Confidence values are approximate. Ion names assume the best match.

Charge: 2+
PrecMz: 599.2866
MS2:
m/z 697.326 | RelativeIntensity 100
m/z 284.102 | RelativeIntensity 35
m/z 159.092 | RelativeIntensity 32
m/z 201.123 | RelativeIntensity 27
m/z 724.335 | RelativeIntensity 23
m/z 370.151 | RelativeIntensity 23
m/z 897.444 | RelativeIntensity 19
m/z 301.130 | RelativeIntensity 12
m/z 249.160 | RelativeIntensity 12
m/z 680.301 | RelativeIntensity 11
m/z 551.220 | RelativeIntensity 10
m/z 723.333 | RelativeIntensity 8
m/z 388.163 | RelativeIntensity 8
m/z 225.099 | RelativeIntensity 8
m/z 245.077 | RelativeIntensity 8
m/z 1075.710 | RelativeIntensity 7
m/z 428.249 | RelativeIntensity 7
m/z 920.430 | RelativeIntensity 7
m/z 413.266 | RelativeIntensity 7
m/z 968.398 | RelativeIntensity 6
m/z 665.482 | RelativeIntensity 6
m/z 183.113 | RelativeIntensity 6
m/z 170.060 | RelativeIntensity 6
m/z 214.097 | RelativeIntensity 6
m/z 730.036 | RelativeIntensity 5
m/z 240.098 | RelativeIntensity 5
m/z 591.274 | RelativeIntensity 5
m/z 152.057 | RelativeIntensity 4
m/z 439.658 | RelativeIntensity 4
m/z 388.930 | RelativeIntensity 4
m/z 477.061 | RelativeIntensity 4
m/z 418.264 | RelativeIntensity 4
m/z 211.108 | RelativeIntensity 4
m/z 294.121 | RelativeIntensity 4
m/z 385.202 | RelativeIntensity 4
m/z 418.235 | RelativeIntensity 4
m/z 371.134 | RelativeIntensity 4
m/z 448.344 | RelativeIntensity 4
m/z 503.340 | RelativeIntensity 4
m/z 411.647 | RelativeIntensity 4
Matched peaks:
159.092: W immonium
183.113: int. SL-H2O
201.123: int. SL
284.102: b2-NH3
301.130: b2
370.151: b3-H2O
371.134: b3-NH3
388.163: b3
551.220: int. PSDNH
680.301: y6-NH3
697.326: y6
897.444: y8
Candidate sequences:
1. WNSLPSDNHK (prob. 90%)
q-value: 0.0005
Protein: Mitochondrial import receptor subunit TOM34 (Tomm34, Q9CYG7)
Location: 158-167
Measured neutral mass: 1196.559 Da

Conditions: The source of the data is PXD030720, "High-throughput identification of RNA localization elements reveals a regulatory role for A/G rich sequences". Source organism: Mus musculus. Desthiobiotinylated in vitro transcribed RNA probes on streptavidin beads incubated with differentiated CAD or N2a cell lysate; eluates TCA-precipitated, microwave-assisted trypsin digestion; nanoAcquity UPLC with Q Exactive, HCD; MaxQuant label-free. The sample: material: RNA pull-down eluate from differentiated neuronal cell lysate; extract: desthiobiotinylated RNA affinity purification. Proteins were proteolysed with trypsin. Data were collected on Q Exactive HF. Fragments with a clear isotope pattern were recalculated as singly charged ions.